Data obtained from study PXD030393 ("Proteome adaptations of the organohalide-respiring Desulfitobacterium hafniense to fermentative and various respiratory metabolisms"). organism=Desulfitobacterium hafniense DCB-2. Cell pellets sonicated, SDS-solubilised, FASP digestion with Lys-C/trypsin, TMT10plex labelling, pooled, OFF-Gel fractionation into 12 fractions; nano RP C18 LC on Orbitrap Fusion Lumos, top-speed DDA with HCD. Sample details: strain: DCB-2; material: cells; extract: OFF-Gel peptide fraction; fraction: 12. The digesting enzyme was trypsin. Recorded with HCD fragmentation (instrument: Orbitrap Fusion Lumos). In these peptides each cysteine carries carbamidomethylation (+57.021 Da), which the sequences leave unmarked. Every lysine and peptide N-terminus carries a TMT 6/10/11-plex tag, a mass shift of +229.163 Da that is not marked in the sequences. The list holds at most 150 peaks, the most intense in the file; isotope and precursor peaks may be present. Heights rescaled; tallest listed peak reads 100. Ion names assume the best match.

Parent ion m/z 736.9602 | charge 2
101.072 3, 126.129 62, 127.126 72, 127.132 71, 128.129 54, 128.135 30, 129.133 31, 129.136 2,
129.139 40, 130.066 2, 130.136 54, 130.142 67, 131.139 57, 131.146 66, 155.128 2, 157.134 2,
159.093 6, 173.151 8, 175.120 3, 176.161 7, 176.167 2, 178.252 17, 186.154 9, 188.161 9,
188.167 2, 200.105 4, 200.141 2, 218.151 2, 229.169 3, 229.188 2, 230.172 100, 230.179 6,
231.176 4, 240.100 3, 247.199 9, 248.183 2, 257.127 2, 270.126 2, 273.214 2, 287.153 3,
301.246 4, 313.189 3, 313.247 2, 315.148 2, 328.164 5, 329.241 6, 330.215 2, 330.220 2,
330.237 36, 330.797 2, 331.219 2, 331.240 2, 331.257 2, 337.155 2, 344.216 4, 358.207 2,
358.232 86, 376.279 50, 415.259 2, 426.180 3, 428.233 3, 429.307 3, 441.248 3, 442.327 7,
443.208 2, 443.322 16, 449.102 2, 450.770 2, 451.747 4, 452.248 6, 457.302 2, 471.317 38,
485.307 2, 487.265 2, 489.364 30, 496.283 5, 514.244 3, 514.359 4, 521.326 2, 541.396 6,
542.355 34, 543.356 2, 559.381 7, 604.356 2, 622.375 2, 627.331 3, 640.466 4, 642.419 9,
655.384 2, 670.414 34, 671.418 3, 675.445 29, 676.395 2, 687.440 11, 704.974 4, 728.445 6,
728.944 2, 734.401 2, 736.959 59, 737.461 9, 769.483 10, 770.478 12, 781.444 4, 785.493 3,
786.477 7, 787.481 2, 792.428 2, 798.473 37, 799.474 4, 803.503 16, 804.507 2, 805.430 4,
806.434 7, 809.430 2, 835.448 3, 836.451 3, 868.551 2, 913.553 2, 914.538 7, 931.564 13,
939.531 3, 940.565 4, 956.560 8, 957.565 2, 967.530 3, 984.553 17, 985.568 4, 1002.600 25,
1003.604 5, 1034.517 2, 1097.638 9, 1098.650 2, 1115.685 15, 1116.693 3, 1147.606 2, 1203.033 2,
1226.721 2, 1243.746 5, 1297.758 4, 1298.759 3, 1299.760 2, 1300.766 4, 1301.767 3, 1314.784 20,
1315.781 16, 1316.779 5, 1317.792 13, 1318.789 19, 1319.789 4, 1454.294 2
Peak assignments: 101.072 = imm(Q), 126.129 = reporter ion, 127.126 = reporter ion, 127.132 = reporter ion, 128.129 = reporter ion, 128.135 = reporter ion, 129.133 = reporter ion, 129.136 = reporter ion, 129.139 = reporter ion, 130.136 = reporter ion, 130.142 = reporter ion, 131.139 = reporter ion, 131.146 = reporter ion, 159.093 = imm(W), 200.105 = internal AQ, 230.172 = cleaved tag, 231.176 = cleaved tag isotope, 257.127 = internal QQ, 287.153 = internal QW-CO, 313.189 = internal IAQ, 315.148 = internal QW, 328.164 = internal AQQ, 330.237 = a1, 331.240 = a1 isotope, 358.232 = b1, 376.279 = y1, 428.233 = internal QWL, 441.248 = internal IAQQ, 443.208 = internal QQW, 443.322 = a2, 471.317 = b2, 489.364 = y2, 514.244 = internal AQQW, 514.359 = a3, 542.355 = b3, 543.356 = b3 isotope, 642.419 = a4, 670.414 = b4, 671.418 = b4 isotope, 675.445 = y3, 728.445 = p-NH3^2, 728.944 = p-NH3^2 isotope, 736.959 = p^2, 737.461 = p^2 isotope, 770.478 = a5, 781.444 = b5-NH3, 785.493 = y4-H2O, 786.477 = y4-NH3, 787.481 = y4-NH3 isotope, 798.473 = b5, 799.474 = b5 isotope, 803.503 = y4, 804.507 = y4 isotope, 914.538 = y5-NH3, 931.564 = y5, 956.560 = a6, 957.565 = a6 isotope, 967.530 = b6-NH3, 984.553 = b6, 1002.600 = y6, 1003.604 = y6 isotope, 1097.638 = b7, 1098.650 = b7 isotope, 1115.685 = y7, 1116.693 = y7 isotope
Proposed sequence: QIAQQWLK
Conf.: 99%
Modifications: only the fixed ones | Chemical formula: C63[13C]8H115N15[15N]2O16 | Calculated monoisotopic mass: 1471.8917 Da | Error: +9.6 ppm | Explained intensity: 80% | Backbone bonds with an ion: 7 of 7 | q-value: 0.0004 | From protein: DUF1836 domain-containing protein (Dhaf_2901, B8FYK1) | Residues: 176-183 | Taxon: Desulfitobacterium hafniense | Measured neutral mass: 1471.906 Da